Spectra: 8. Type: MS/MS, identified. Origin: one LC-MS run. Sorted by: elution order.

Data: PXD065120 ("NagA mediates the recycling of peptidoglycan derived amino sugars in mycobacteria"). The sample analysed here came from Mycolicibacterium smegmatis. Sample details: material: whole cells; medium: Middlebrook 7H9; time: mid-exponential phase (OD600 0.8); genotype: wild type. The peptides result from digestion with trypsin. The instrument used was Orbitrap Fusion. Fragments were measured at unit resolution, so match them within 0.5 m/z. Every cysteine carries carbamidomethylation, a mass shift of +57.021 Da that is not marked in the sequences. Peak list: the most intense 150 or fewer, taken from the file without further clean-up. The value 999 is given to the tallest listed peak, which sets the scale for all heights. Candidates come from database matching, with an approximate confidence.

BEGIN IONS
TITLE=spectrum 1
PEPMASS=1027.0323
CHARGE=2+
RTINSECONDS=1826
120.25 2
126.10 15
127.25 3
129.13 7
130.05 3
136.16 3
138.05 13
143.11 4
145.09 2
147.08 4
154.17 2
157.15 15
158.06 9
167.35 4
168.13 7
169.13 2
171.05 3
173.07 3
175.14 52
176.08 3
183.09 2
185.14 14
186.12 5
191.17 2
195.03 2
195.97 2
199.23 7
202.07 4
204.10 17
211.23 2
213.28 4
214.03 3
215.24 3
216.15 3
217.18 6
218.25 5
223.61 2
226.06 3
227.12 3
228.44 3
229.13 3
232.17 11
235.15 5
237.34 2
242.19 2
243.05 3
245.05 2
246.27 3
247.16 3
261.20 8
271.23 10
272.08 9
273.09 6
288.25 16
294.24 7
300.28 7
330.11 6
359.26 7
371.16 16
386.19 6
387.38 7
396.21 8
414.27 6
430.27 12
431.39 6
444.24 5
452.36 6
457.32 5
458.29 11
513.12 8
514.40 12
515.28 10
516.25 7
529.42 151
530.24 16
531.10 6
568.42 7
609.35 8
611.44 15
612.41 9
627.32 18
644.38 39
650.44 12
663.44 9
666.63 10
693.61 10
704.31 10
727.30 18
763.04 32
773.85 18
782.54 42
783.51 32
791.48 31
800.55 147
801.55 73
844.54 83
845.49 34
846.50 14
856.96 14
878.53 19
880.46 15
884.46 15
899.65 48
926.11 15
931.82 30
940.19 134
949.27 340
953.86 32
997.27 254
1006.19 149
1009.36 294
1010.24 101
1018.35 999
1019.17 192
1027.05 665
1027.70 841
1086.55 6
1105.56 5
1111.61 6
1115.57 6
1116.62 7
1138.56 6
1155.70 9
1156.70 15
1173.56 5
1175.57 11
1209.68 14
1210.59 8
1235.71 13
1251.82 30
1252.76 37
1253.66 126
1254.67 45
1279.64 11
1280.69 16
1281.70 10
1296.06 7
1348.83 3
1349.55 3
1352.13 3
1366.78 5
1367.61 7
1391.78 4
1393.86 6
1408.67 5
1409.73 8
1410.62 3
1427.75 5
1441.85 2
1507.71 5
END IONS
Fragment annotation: [(175.14, "y1"), (529.42, "y5"), (530.24, "y5 iso1"), (644.38, "y6"), (763.04, "b13++"), (791.48, "y13++"), (800.55, "y7"), (801.55, "y7 iso1"), (940.19, "b17++"), (1018.35, "precursor-H2O++"), (1253.66, "b11"), (1254.67, "b11 iso1")]
Possible identities:
  EAAAELHRYPDRDAVALR (confident, 99%)

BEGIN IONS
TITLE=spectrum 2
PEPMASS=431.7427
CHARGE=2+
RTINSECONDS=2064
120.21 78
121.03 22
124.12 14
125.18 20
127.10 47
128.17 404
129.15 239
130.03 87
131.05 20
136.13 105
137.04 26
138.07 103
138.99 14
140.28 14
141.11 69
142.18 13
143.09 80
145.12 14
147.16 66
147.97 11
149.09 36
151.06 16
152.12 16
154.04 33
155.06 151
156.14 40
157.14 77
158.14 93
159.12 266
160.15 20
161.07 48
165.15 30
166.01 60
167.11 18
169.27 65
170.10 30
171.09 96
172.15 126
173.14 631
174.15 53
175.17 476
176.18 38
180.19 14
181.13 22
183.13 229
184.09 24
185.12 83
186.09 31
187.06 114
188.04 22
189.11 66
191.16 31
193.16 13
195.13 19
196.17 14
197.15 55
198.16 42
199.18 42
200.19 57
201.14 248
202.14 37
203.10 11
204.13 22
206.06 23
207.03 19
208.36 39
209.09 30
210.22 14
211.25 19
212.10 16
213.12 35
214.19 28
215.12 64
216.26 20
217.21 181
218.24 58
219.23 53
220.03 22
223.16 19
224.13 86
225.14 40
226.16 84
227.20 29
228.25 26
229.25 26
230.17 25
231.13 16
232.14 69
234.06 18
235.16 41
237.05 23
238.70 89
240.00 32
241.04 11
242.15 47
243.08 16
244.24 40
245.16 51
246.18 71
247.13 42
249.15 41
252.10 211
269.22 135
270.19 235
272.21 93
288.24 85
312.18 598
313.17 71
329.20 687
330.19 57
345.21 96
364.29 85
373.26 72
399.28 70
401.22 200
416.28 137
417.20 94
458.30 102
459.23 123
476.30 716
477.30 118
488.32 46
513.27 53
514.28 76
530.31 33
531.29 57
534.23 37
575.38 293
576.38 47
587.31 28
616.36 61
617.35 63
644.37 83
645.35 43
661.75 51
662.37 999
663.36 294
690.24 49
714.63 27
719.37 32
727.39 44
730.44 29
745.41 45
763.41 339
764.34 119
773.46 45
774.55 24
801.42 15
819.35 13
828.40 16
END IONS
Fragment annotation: [(157.14, "y1-H2O"), (158.14, "y1-NH3"), (173.14, "a2"), (175.17, "y1"), (183.13, "b2-H2O"), (201.14, "b2"), (215.12, "y2-NH3"), (232.14, "y2"), (238.70, "y4++"), (270.19, "b3-H2O"), (288.24, "b3 or y5++"), (312.18, "y3-NH3"), (329.20, "y3"), (459.23, "y4-NH3"), (476.30, "y4"), (477.30, "y4 iso1"), (534.23, "b5"), (575.38, "y5"), (576.38, "y5 iso1"), (644.37, "y6-H2O"), (662.37, "y6"), (663.36, "y6 iso1"), (745.41, "y7-H2O"), (763.41, "y7"), (764.34, "y7 iso1")]
Possible identities:
  VTSVFPGR (confident, 99%)

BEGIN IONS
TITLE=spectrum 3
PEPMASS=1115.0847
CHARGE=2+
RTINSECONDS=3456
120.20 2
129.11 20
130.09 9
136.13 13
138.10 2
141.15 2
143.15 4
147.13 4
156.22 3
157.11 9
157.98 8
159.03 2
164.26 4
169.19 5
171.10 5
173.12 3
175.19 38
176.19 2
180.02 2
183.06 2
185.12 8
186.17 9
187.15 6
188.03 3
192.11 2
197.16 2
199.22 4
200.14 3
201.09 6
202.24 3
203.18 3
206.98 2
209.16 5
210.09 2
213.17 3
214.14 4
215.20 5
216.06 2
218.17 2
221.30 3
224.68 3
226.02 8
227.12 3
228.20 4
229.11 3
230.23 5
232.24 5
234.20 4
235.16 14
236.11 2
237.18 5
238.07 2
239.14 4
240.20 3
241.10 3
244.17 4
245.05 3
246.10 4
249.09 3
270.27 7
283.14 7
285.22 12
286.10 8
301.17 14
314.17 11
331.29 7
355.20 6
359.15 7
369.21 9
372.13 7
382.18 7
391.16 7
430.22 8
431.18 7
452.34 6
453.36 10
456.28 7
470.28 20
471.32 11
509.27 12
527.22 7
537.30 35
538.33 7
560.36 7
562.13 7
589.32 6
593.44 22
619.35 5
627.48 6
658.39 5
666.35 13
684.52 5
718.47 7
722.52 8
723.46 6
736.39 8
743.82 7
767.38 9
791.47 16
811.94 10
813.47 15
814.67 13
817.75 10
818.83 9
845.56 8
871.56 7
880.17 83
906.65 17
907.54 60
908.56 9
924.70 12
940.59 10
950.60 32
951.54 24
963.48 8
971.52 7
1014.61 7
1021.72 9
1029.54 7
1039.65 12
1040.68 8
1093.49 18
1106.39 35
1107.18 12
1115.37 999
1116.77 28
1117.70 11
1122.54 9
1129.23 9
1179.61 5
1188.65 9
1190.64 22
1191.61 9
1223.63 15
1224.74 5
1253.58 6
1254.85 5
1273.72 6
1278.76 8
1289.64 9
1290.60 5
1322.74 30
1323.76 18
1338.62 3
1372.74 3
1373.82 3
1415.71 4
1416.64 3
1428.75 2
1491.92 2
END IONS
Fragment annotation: [(136.13, "imm(Y)"), (143.15, "a2"), (171.10, "b2"), (175.19, "y1"), (331.29, "y3"), (430.22, "y4"), (453.36, "b5-H2O"), (471.32, "b5"), (593.44, "y5"), (722.52, "y6"), (767.38, "b8-NH3"), (880.17, "y16++"), (907.54, "y8"), (908.56, "y8 iso1"), (940.59, "b9"), (1039.65, "b10"), (1040.68, "b10 iso1"), (1093.49, "y10"), (1106.39, "precursor-H2O++"), (1190.64, "y11"), (1191.61, "y11 iso1"), (1289.64, "y12"), (1290.60, "y12 iso1"), (1322.74, "b13"), (1323.76, "b13 iso1"), (1428.75, "y13-NH3")]
Possible identities:
  VAQGDLTVRVPADNAEYVGVR (confident, 99%)

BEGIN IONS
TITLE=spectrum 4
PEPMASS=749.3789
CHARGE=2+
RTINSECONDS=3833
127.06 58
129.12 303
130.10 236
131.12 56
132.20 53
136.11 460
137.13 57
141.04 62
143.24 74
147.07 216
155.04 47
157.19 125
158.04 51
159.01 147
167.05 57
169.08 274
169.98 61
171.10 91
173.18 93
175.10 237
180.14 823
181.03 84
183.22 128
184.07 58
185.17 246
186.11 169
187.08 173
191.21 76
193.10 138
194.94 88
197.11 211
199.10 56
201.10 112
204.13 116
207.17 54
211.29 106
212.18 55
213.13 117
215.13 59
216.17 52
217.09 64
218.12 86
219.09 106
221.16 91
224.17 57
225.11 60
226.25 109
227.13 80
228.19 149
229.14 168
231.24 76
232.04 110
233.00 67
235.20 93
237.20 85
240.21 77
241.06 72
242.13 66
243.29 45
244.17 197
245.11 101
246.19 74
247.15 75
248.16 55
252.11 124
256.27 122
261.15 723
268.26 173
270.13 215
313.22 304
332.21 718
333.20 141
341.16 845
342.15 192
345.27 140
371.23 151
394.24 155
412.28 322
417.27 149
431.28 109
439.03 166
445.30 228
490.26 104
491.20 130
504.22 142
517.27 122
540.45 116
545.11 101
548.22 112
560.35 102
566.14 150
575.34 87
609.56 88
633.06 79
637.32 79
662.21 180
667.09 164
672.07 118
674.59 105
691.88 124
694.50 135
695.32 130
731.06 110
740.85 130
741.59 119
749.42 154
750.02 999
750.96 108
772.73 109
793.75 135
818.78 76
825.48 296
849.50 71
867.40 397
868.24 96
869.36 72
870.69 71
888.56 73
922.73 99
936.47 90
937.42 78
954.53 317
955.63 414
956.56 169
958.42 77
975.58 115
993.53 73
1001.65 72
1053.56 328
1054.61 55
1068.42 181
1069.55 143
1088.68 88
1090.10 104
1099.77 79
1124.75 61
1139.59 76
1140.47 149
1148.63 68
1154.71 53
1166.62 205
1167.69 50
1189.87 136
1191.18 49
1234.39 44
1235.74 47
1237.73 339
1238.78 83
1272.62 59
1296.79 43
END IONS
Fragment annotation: [(129.12, "y1-H2O"), (136.11, "imm(Y)"), (147.07, "y1"), (261.15, "b2"), (332.21, "b3"), (371.23, "y3-H2O"), (417.27, "a4"), (445.30, "b4"), (504.22, "y4"), (575.34, "y5"), (825.48, "y7"), (936.47, "y8-H2O"), (954.53, "y8"), (1053.56, "y9"), (1054.61, "y9 iso1"), (1148.63, "y10-H2O"), (1166.62, "y10"), (1167.69, "y10 iso1"), (1237.73, "y11"), (1238.78, "y11 iso1")]
Possible identities:
  LM(+15.99)ALVEYSADEIK (confident, 99%)

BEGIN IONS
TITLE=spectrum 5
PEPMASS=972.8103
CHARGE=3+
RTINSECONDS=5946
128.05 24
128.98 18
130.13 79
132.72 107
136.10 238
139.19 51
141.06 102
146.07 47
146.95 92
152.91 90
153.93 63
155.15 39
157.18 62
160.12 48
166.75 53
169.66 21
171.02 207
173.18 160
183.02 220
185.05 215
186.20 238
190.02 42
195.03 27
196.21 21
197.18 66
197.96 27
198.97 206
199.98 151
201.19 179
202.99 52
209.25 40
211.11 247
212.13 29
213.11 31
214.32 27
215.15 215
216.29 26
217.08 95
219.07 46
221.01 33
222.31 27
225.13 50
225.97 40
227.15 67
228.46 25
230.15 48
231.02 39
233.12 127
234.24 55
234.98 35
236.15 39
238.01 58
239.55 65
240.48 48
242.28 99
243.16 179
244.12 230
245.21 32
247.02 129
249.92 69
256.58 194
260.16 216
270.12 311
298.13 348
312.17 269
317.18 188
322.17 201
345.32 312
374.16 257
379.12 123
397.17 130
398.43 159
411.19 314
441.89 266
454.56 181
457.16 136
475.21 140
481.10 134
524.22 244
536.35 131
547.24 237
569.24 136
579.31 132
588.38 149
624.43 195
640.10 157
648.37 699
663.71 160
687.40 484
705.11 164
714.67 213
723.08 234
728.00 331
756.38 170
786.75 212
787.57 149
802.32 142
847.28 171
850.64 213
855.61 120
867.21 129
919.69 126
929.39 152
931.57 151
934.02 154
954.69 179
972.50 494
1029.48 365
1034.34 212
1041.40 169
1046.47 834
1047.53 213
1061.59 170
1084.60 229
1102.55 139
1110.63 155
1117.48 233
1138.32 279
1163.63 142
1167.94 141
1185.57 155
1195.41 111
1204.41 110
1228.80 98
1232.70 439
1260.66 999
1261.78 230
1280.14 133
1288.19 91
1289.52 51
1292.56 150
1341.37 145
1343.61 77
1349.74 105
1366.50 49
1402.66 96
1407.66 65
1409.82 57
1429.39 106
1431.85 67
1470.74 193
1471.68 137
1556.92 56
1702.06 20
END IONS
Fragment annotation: [(157.18, "y1-H2O"), (219.07, "y3++"), (233.12, "a2"), (243.16, "b2-H2O"), (322.17, "y2"), (374.16, "b3"), (475.21, "y8++"), (624.43, "b5"), (648.37, "y5"), (723.08, "y13++"), (728.00, "b13-H2O++"), (847.28, "y15++"), (1029.48, "y9-NH3"), (1034.34, "b19++"), (1046.47, "y9"), (1047.53, "y9 iso1"), (1110.63, "b10"), (1117.48, "y10"), (1232.70, "y11"), (1343.61, "a12")]
Possible identities:
  FLILHNDGAENFTLVDAPVSDPNDFR (probable, 90%)

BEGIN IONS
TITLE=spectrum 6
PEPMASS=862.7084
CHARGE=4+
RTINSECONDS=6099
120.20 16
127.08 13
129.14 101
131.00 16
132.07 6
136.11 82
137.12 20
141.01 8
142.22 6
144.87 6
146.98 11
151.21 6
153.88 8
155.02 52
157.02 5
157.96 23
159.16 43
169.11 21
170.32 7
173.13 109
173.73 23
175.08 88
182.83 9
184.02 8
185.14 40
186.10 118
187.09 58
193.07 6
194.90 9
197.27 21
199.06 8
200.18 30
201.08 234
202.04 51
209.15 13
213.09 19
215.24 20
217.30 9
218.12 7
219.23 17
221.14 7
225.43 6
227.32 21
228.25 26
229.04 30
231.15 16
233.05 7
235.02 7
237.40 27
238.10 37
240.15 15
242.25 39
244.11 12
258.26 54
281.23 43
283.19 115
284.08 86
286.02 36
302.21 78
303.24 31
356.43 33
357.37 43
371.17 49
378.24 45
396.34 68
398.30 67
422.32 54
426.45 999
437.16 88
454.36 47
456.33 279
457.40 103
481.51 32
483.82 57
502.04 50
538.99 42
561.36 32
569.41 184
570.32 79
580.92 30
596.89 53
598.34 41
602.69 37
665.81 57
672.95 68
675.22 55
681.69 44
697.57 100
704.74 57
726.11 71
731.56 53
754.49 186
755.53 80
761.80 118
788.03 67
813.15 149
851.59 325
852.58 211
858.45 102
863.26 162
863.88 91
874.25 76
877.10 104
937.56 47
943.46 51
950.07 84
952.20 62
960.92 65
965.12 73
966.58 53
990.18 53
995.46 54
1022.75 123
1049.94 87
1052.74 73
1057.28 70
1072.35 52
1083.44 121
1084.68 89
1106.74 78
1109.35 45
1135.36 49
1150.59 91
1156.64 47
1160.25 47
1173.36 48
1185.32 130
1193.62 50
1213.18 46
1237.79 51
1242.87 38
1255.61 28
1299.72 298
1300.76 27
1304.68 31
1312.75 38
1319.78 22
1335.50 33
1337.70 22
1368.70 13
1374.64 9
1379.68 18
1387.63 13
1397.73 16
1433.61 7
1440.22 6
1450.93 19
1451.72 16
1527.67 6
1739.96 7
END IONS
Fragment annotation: [(136.11, "imm(Y)"), (173.13, "a2"), (175.08, "y1"), (201.08, "b2"), (302.21, "b3"), (426.45, "y8++"), (437.16, "a4"), (456.33, "y4"), (457.40, "y4 iso1"), (483.82, "y9++"), (569.41, "y5"), (570.32, "y5 iso1"), (697.57, "y6"), (754.49, "y7"), (755.53, "y7 iso1"), (761.80, "y15++"), (851.59, "y8"), (852.58, "y8 iso1"), (858.45, "precursor-H2O++++"), (952.20, "y18++"), (966.58, "y9"), (1049.94, "y29+++"), (1083.44, "y30+++"), (1150.59, "y11"), (1185.32, "b22++"), (1193.62, "y22++"), (1237.79, "y12")]
Possible identities:
  AETYGDIAKLEQLLDEHANVSALDPGKLPAIR (confident, 99%)

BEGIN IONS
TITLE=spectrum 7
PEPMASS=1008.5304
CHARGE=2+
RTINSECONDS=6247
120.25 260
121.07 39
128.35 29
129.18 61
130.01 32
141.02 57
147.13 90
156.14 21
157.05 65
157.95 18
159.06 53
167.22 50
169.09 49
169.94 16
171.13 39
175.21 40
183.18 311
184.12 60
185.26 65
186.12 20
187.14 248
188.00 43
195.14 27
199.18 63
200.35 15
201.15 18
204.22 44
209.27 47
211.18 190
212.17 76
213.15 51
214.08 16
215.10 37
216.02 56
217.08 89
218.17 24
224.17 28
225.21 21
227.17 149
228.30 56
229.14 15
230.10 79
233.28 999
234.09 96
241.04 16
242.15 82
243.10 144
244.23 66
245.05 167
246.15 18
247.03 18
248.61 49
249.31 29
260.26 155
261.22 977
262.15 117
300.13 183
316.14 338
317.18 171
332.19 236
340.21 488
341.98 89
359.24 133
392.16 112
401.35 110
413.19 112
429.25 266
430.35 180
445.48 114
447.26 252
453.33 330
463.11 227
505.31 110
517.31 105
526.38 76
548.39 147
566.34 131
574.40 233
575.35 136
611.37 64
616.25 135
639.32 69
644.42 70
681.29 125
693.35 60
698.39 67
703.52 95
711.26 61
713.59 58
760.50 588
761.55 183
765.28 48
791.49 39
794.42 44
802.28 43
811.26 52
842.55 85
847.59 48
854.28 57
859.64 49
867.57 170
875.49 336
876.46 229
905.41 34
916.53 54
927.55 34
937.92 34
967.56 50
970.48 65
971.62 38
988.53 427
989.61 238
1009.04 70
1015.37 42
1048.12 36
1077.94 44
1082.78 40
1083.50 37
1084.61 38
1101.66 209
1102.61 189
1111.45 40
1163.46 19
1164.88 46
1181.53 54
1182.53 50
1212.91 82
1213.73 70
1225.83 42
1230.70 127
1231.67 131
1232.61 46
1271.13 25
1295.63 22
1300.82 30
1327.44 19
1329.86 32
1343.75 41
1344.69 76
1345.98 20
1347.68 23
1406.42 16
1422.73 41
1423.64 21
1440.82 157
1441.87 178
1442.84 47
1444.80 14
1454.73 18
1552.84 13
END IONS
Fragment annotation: [(129.18, "y1-H2O"), (147.13, "y1"), (233.28, "a2"), (242.15, "y2-H2O"), (243.10, "b2-H2O"), (260.26, "y2"), (261.22, "b2"), (332.19, "b3"), (359.24, "y3"), (429.25, "b4-H2O"), (430.35, "y4"), (447.26, "b4"), (517.31, "y5"), (548.39, "a5"), (574.40, "y6"), (703.52, "y7"), (760.50, "y8"), (761.55, "y8 iso1"), (875.49, "y9"), (876.46, "y9 iso1"), (970.48, "y10-H2O"), (988.53, "y10"), (989.61, "y10 iso1"), (1084.61, "y11-NH3"), (1101.66, "y11"), (1230.70, "y12"), (1295.63, "b12-H2O"), (1343.75, "y13"), (1422.73, "y14-H2O"), (1423.64, "y14-H2O iso1"), (1440.82, "y14"), (1441.87, "y14 iso1")]
Possible identities:
  FLADEPIELLDGEGSAVIK (confident, 99%)

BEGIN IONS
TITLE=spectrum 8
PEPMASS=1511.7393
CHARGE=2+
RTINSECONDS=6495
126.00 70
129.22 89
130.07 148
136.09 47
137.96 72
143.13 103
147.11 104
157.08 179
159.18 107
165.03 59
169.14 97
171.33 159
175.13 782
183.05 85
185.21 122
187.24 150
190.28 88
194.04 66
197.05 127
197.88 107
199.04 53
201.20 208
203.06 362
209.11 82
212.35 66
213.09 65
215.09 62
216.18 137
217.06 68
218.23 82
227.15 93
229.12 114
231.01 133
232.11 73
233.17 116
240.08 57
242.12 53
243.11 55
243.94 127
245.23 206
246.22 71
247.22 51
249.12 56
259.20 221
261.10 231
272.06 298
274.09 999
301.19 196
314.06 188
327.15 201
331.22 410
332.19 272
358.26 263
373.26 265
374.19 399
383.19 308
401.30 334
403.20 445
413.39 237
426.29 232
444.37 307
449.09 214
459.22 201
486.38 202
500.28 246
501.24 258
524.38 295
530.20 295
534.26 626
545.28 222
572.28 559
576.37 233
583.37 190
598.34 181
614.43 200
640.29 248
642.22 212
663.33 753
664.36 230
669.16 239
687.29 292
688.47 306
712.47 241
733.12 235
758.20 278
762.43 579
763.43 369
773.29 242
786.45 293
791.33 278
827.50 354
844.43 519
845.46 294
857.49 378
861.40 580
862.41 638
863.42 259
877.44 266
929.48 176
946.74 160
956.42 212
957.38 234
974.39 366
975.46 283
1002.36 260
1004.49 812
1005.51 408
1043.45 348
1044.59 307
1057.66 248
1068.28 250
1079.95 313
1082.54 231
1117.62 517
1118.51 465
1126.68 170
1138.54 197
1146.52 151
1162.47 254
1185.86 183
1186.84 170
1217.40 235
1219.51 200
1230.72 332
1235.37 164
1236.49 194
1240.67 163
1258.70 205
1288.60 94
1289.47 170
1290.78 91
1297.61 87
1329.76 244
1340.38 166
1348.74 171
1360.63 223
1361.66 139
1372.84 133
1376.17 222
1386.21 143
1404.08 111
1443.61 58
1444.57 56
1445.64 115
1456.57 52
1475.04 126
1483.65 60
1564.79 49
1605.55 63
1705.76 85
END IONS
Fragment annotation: [(130.07, "y1-NH3"), (147.11, "y1"), (218.23, "y2"), (331.22, "y3"), (426.29, "y4-H2O"), (444.37, "y4"), (449.09, "b4"), (534.26, "a5"), (572.28, "y6"), (687.29, "y7"), (773.29, "b8-NH3"), (786.45, "y8"), (844.43, "b9-NH3 or y17-H2O++"), (857.49, "y9"), (861.40, "b9"), (1043.45, "y11"), (1240.67, "y13-NH3"), (1443.61, "y15"), (1444.57, "y15 iso1"), (1705.76, "y17")]
Possible identities:
  TSMELGGNAPFIVFDDADVDAAVDGAILAK (probable, 90%)